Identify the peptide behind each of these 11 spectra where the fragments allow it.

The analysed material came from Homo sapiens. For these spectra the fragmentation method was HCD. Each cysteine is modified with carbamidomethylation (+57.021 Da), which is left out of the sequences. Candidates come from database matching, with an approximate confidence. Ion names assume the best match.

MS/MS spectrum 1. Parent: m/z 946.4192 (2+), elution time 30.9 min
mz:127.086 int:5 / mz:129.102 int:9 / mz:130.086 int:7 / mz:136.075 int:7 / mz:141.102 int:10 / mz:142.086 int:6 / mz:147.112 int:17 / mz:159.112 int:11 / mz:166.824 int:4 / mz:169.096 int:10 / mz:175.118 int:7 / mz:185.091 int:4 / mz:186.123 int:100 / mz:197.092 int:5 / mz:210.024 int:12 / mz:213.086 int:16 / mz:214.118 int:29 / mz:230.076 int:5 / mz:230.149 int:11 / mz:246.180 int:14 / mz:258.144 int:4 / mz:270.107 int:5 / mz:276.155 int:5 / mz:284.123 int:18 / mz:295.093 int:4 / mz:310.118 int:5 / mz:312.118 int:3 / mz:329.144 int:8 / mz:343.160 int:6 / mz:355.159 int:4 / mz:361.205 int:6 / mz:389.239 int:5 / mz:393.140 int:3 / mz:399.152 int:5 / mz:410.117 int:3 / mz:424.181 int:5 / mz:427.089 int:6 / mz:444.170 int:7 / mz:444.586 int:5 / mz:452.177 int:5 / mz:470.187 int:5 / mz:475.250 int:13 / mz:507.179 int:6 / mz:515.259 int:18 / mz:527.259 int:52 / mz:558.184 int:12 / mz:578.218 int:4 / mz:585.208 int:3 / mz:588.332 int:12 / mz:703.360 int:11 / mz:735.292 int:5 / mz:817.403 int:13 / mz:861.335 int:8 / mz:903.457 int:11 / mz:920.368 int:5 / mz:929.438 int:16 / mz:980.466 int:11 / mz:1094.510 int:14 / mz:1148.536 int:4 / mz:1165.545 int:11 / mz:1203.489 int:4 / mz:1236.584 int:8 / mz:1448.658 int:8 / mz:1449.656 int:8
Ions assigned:
- y1+ +K, 147.112
- y2+ +V, 246.180
- y3+ +D, 361.205
- y4+ +N, 475.250
- y5+ +I, 588.332
- y6+ +D, 703.360
- y7+ +N, 817.403
- y8+ +Y, 980.466
- y9+ +N, 1094.510
- y10+ +A, 1165.545
- y11+ +A, 1236.584
- y13+ +PD, 1448.658
- b2+ +NV, 214.118
- b3+ +D, 329.144
- b4+ +D, 444.170
- y1-H2O+, 129.102
- y1-NH3+, 130.086
- b2-NH3+, 197.092
- b3-NH3+, 312.118
- a2+, 186.123
- internal-DP-CO, 185.091
- internal-DP, 213.086
- internal-ND, 230.076
- internal-PDA, 284.123
- internal-NDI, 343.160
- internal-PDAA, 355.159
- internal-YND, 393.140
- internal-DPDA, 399.152
- internal-NYND, 507.179
- imm(Y), 136.075
- y13+ iso1, 1449.656
Peptide candidates:
#1 NVDDPDAANYNDINDVK	confident, 99%

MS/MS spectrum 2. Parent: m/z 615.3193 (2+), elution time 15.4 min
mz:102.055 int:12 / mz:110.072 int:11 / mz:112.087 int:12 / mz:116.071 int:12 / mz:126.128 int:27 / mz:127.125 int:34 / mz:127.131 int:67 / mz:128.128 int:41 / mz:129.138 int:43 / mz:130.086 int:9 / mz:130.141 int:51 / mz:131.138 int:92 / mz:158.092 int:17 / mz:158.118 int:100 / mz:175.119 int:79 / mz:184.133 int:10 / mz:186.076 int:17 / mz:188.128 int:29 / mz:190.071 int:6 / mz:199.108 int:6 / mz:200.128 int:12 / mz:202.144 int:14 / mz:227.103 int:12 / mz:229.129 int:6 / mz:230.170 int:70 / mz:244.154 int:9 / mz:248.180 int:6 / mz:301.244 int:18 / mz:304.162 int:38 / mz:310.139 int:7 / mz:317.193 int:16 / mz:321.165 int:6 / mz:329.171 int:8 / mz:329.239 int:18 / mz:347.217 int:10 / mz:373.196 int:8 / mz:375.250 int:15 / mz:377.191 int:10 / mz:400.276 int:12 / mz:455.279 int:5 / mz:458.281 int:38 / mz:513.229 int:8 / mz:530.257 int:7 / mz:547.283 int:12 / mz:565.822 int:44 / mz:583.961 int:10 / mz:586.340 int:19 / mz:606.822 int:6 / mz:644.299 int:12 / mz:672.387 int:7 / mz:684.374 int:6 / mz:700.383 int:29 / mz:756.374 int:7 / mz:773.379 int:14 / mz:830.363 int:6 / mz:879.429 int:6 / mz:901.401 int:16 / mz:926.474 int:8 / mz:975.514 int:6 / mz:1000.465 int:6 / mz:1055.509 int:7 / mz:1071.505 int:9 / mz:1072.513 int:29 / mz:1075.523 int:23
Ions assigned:
- y1+ +R, 175.119
- b9+, 1055.509
- y1-NH3+, 158.092
- y2-NH3+, 229.129
- imm(E), 102.055
- imm(R-NH3), 112.087
Peptide candidates:
#1 (carb)-DAVEQNRKAR	tentative, 45%

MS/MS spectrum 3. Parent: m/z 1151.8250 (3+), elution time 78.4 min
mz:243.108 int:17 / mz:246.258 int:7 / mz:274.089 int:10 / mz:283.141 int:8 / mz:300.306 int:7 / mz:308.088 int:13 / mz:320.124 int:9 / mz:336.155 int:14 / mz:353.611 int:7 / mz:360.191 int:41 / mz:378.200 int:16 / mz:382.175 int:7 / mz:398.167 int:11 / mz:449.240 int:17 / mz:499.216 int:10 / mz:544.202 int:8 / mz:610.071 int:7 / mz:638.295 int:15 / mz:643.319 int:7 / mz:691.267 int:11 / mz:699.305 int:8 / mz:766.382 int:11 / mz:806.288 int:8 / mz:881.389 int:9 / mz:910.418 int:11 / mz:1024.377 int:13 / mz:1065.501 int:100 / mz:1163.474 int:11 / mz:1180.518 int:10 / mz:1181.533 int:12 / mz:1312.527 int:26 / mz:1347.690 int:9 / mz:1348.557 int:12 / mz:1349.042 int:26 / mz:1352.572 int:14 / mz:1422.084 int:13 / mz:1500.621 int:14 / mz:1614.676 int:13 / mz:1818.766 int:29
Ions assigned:
- y2+ +SH, 243.108
- y5+ +FFT, 638.295
- y6+ +K, 766.382
- y9+ +PSD, 1065.501
- y10+ +D, 1180.518
- y12+ +GD, 1352.572
- y14+ +DF, 1614.676
- y15++ +F, 881.389
- y16+ +G, 1818.766
- y25++, 1312.527
- b3+ +LTY, 378.200
- b4+ +A, 449.240
- b3-H2O+, 360.191
- internal-FDG, 320.124
- internal-TYA, 336.155
- internal-AYF, 382.175
- internal-TYAY, 499.216
Peptide candidates:
#1 LTYAYFAGGDAGDAFDGFDFGDDPSDKFFTSH	fairly confident, 90%

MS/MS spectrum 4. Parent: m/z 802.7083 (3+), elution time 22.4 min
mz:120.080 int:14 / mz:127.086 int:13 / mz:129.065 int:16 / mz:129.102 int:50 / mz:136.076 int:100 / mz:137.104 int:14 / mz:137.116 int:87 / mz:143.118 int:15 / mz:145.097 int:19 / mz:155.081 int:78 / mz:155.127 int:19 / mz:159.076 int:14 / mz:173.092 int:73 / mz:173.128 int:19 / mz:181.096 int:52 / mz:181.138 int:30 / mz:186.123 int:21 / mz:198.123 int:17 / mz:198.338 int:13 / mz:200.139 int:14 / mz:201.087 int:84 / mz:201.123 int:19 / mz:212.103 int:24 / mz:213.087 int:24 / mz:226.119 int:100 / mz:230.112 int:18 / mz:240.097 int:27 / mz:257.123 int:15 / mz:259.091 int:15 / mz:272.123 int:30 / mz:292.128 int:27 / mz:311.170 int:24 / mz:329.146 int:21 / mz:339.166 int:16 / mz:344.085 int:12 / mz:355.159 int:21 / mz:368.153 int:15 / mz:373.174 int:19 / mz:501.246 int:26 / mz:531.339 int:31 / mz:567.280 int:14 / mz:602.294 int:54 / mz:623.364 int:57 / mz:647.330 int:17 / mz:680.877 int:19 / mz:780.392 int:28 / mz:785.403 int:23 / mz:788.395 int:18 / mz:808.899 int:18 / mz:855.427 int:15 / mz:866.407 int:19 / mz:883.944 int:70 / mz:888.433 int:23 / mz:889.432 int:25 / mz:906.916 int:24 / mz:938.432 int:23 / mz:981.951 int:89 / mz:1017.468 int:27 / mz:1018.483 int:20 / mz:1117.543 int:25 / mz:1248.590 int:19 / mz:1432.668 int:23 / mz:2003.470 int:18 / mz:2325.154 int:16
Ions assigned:
- y3+ +YYR, 501.246
- y4+ +T, 602.294
- y6+ +SV, 788.395
- y7+ +T, 889.432
- y8+ +E, 1018.483
- y9+ +V, 1117.543
- y13++, 780.392
- y14++ +G, 808.899
- y15++ +D, 866.407
- y17++ +GS, 938.432
- y18++ +S, 981.951
- y19++ +A, 1017.468
- b2+ +AT, 173.092
- b4+ +AE, 373.174
- b2-H2O+, 155.081
- b3-H2O+, 226.119
- b4-H2O+, 355.159
- a2+, 145.097
- internal-AS, 159.076
- internal-VT-CO, 173.128
- internal-GK, 186.123
- internal-AE, 201.087
- internal-VT, 201.123
- internal-AEA, 272.123
- imm(Y), 136.076
Peptide candidates:
#1 ATAEASGSDGKGQEVETSVTYYR	confident, 99%

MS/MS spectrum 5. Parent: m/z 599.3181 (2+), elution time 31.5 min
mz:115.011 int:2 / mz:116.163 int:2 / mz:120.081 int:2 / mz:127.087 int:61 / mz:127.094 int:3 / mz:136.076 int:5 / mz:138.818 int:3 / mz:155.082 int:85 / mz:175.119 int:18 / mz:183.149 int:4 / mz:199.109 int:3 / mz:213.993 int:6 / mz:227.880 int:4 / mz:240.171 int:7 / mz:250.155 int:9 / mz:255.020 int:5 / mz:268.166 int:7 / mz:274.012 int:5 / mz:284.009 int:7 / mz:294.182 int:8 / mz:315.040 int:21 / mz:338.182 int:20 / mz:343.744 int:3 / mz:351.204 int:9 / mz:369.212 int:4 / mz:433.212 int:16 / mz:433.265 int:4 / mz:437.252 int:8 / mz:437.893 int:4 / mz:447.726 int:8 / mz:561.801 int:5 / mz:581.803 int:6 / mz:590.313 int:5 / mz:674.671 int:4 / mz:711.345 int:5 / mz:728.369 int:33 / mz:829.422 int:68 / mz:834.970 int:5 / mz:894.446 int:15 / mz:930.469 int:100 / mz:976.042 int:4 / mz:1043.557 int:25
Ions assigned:
- y1+ +R, 175.119
- y2+ +Y, 338.182
- y3+ +V, 437.252
- y5+ +QY, 728.369
- y6+ +T, 829.422
- y7+ +T, 930.469
- y8+ +L, 1043.557
- b2+ +GP, 155.082
- b3+ +L, 268.166
- b4+ +T, 369.212
- y5-NH3+, 711.345
- y9-H2O++, 561.801
- b3-H2O+, 250.155
- b4-H2O+, 351.204
- a2+, 127.087
- a3+, 240.171
- precursor-H2O++, 590.313
- imm(Y), 136.076
Peptide candidates:
#1 GPLTTQYVYR	confident, 99%

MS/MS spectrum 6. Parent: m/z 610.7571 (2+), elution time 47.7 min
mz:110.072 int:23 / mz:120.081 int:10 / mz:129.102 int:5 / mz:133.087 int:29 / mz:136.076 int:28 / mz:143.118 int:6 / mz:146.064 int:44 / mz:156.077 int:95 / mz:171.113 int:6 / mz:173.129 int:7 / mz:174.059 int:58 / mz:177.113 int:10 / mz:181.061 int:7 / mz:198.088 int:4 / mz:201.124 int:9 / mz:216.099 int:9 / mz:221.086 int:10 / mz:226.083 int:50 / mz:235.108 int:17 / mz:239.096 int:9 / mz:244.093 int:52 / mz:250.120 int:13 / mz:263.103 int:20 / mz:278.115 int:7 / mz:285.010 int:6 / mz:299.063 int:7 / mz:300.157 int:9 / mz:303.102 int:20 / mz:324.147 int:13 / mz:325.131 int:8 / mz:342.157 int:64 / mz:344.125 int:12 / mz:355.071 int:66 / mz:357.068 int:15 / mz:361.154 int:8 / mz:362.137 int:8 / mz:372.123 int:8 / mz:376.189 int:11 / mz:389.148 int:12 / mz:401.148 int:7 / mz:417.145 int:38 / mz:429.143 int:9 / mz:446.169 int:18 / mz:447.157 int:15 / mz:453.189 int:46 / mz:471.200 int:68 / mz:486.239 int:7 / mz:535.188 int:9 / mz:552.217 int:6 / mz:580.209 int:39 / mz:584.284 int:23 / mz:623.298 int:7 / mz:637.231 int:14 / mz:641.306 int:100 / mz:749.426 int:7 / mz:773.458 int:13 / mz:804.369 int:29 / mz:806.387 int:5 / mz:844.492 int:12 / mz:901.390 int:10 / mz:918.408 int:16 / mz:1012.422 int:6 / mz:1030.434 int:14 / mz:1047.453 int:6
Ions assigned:
- y1+ +H, 156.077
- y2+ +W, 342.157
- y3+ +E, 471.200
- y4+ +I, 584.284
- y5+ +G, 641.306
- y6+ +Y, 804.369
- y7+ +N, 918.408
- y8+ +E, 1047.453
- b1+ +(ac)-M, 174.059
- b2+ +E, 303.102
- b3+ +N, 417.145
- b4+ +Y, 580.209
- b5+ +G, 637.231
- y2-H2O+, 324.147
- y3-H2O+, 453.189
- y5-H2O+, 623.298
- y7-NH3+, 901.390
- y8-NH3+, 1030.434
- a1+, 146.064
- a3+, 389.148
- a4+, 552.217
- internal-GI-CO, 143.118
- internal-GI, 171.113
- internal-EN-CO, 216.099
- internal-EN-H2O, 226.083
- internal-EN, 244.093
- internal-NY-CO, 250.120
- internal-NY, 278.115
- internal-GIE, 300.157
- internal-GIEW, 486.239
- imm(H), 110.072
- imm(Y), 136.076
Peptide candidates:
#1 (ac)-MENYGIEWH	confident, 99%

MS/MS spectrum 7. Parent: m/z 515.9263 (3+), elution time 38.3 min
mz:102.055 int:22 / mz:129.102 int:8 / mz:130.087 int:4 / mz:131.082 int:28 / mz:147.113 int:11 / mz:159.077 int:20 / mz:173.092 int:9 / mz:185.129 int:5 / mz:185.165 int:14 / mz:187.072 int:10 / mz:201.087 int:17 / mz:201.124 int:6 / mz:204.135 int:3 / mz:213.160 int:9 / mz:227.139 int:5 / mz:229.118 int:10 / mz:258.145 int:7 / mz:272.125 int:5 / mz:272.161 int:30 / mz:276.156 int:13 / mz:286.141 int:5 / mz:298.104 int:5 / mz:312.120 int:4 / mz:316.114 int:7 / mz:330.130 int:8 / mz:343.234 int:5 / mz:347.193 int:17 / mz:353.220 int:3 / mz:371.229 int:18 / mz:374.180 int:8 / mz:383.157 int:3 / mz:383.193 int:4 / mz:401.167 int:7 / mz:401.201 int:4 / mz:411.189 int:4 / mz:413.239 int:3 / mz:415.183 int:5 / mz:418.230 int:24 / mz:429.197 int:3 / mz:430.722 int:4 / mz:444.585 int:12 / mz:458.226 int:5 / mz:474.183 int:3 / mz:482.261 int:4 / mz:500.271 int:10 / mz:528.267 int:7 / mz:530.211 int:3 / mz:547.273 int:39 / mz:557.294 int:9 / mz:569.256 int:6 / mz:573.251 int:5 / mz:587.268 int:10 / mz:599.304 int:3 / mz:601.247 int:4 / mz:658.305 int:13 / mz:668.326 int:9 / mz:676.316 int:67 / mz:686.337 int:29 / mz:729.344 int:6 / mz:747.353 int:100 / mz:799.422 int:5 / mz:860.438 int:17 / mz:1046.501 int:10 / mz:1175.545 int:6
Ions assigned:
- y1+ +K, 147.113
- y2+ +E, 276.156
- y3+ +A, 347.193
- y4+ +A, 418.230
- y5+ +E, 547.273
- y6+ +E, 676.316
- y7+ +A, 747.353
- y7++, 374.180
- y8+ +I, 860.438
- y8++, 430.722
- y10+ +GE, 1046.501
- y11+ +E, 1175.545
- b2+ +SA, 159.077
- b3+ +L, 272.161
- b4+ +V, 371.229
- b5+ +E, 500.271
- b6+ +G, 557.294
- b7+ +E, 686.337
- b8+ +I, 799.422
- y1-H2O+, 129.102
- y1-NH3+, 130.087
- y2-H2O+, 258.145
- y4-NH3+, 401.201
- y6-H2O+, 658.305
- y7-H2O+, 729.344
- b4-H2O+, 353.220
- b5-H2O+, 482.261
- b7-H2O+, 668.326
- a2+, 131.082
- a4+, 343.234
- internal-AE-CO, 173.092
- internal-AL, 185.129
- internal-LV-CO, 185.165
- internal-EG, 187.072
- internal-AE, 201.087
- internal-VE-CO, 201.124
- internal-LV, 213.160
- internal-VE, 229.118
- internal-EAA, 272.125
- internal-VEG, 286.141
- internal-EGE-H2O, 298.104
- internal-AEE-H2O, 312.120
- internal-EGE, 316.114
- internal-AEE, 330.130
- internal-AEEA, 401.167
- internal-ALVE, 413.239
- internal-VEGE, 415.183
- internal-EGEI, 429.197
- imm(E), 102.055
Peptide candidates:
#1 SALVEGEIAEEAAEK	confident, 99%

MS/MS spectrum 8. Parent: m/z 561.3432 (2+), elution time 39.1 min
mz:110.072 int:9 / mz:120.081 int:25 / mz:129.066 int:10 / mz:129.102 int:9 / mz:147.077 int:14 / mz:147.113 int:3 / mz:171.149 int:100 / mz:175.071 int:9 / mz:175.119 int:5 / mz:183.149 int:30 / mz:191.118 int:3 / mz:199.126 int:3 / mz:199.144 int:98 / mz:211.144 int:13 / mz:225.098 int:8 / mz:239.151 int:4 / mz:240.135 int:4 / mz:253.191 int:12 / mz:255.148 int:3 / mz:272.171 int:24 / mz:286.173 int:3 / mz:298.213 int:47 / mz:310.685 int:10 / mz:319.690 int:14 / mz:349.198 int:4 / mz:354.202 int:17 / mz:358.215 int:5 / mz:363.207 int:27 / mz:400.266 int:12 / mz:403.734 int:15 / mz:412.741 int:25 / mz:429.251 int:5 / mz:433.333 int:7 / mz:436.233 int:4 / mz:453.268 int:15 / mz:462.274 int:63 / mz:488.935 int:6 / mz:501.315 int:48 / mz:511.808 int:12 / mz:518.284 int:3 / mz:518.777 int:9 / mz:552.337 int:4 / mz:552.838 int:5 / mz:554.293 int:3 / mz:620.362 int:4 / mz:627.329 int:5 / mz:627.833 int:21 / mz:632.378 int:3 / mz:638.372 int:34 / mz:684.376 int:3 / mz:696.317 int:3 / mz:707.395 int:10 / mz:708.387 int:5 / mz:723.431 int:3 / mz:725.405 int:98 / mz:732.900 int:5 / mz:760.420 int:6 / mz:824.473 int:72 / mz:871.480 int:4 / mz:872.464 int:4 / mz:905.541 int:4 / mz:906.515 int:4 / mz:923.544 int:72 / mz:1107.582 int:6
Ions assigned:
- y1+ +R, 175.119
- y2+ +P, 272.171
- y3+ +K, 400.266
- y4+ +T, 501.315
- y5+ +H, 638.372
- y5++, 319.690
- y6+ +S, 725.405
- y6++, 363.207
- y7+ +V, 824.473
- y7++, 412.741
- y8+ +V, 923.544
- y8++, 462.274
- y9++ +V, 511.808
- b2+ +VV, 199.144
- b3+ +V, 298.213
- y2-NH3+, 255.148
- y5-H2O+, 620.362
- y5-H2O++, 310.685
- y6-H2O+, 707.395
- y6-NH3+, 708.387
- y6-H2O++, 354.202
- y7-H2O++, 403.734
- y8-H2O+, 905.541
- y8-NH3+, 906.515
- y8-H2O++, 453.268
- a2+, 171.149
- precursor-H2O++, 552.337
- internal-SH, 225.098
- imm(H), 110.072
- precursor-H2O++ iso1, 552.838
Peptide candidates:
#1 VVVVSHTKPR	confident, 99%

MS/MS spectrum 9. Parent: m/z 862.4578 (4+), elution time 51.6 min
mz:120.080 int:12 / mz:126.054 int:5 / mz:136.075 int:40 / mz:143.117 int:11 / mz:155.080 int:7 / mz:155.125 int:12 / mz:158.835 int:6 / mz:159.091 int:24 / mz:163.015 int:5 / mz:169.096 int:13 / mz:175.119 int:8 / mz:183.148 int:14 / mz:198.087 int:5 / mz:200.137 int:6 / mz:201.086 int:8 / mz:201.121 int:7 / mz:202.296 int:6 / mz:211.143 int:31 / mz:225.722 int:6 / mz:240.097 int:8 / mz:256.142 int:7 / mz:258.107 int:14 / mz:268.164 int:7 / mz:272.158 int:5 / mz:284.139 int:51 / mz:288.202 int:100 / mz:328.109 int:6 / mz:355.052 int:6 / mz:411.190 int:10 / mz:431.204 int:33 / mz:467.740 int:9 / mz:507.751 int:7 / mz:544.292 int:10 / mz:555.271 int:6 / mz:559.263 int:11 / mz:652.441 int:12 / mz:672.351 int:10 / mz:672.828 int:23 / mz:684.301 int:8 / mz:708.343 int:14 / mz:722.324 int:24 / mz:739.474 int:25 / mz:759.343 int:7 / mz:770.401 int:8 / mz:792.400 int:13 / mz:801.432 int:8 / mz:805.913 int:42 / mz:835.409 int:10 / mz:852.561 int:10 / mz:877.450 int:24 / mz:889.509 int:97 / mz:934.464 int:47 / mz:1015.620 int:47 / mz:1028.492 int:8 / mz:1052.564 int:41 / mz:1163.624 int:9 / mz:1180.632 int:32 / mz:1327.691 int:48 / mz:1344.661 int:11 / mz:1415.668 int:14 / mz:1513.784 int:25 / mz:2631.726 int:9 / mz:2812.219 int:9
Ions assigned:
- y1+ +R, 175.119
- y2+ +I, 288.202
- y7+, 889.509
- y8+ +Y, 1052.564
- y9+ +Q, 1180.632
- y10+ +F, 1327.691
- y11+ +W, 1513.784
- y12++ +P, 805.913
- y9-NH3+, 1163.624
- internal-IP-CO, 183.148
- internal-AE, 201.086
- internal-IP, 211.143
- internal-AEG-H2O, 240.097
- internal-PW-CO, 256.142
- internal-AEG, 258.107
- internal-PW, 284.139
- internal-PWF, 431.204
- internal-IPWF, 544.292
- internal-PWFQ, 559.263
- internal-PWFQY, 722.324
- imm(F), 120.080
- imm(Y), 136.075
- imm(W), 159.091
Peptide candidates:
#1 GGVQQDTILAEGLHFRIPWFQYPIIYDIR as its M+1 isotope	fairly confident, 90%

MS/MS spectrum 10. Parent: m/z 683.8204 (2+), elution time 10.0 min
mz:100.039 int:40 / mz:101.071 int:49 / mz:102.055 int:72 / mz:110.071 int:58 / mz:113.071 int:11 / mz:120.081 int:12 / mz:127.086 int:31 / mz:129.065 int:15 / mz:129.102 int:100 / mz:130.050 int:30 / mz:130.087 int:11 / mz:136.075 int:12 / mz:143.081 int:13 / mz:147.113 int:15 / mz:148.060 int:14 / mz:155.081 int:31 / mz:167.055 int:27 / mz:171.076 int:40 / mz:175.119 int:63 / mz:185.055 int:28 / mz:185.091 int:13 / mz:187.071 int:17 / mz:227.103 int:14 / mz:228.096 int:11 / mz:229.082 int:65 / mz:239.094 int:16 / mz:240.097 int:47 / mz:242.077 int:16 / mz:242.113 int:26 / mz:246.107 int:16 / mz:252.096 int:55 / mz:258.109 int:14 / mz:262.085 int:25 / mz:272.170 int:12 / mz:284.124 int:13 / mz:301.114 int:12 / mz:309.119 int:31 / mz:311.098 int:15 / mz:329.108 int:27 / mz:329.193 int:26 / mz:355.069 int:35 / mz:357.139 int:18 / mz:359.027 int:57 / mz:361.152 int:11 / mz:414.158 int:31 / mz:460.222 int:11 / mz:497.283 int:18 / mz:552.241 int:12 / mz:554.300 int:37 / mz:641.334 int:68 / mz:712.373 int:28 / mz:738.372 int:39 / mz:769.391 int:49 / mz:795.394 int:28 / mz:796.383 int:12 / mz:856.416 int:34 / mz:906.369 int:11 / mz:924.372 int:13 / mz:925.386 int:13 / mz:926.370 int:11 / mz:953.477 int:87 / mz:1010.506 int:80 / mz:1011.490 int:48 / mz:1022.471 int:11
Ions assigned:
- y1+ +R, 175.119
- y2+ +P, 272.170
- y3+ +G, 329.193
- y5+ +PA, 497.283
- y6+ +G, 554.300
- y7+ +S, 641.334
- y8+ +A, 712.373
- y9+ +G, 769.391
- y10+ +S, 856.416
- y11+ +P, 953.477
- y12+ +G, 1010.506
- b1+ +(ac)-G, 100.039
- b2+ +E, 229.082
- b3+ +Q, 357.139
- b4+ +G, 414.158
- internal-GPS, 242.113
- imm(Q), 101.071
- imm(E), 102.055
Peptide candidates:
#1 (ac)-GEQGPSGASGPAGPR	confident, 99%

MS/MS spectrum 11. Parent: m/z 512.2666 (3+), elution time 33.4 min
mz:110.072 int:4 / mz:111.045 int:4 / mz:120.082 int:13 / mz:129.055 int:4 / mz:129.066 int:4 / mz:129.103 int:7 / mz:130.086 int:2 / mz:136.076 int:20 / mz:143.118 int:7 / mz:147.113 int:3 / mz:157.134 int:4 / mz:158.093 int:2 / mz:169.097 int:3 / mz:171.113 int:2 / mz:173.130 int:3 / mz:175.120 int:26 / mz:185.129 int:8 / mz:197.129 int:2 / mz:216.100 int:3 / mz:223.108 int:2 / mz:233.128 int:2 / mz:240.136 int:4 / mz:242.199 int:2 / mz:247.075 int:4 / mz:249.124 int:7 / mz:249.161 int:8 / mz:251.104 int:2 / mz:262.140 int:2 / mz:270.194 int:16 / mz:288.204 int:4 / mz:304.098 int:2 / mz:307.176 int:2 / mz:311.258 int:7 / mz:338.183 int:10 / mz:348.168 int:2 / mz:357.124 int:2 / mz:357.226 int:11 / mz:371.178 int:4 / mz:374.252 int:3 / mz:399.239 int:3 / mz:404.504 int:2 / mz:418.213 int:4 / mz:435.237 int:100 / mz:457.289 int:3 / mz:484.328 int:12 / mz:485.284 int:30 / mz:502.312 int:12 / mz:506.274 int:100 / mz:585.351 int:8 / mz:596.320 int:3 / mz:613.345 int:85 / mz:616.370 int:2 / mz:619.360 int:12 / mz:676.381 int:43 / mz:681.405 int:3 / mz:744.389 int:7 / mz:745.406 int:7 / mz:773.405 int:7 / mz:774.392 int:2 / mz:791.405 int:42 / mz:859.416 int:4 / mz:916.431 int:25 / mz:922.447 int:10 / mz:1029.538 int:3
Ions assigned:
- y1+ +R, 175.120
- y2+ +Y, 338.183
- y3+ +P, 435.237
- y4+ +A, 506.274
- y5+ +L, 619.360
- y6+ +G, 676.381
- y7+ +D, 791.405
- y8+ +M, 922.447
- b2+ +RI, 270.194
- b3+ +S, 357.226
- b4+ +Q, 485.284
- b5+ +Q, 613.345
- b5++, 307.176
- b6+ +M, 744.389
- b7+ +D, 859.416
- b8+ +G, 916.431
- y1-NH3+, 158.093
- y3-NH3+, 418.213
- y7-H2O+, 773.405
- b5-NH3+, 596.320
- a2+, 242.199
- a4+, 457.289
- a5+, 585.351
- internal-GL-CO, 143.118
- internal-LA-CO, 157.134
- internal-AP, 169.097
- internal-GL, 171.113
- internal-LA, 185.129
- internal-SQ, 216.100
- internal-MD, 247.075
- internal-MDG, 304.098
- imm(Y), 136.076
Peptide candidates:
#1 RISQQMDGLAPYR	confident, 99%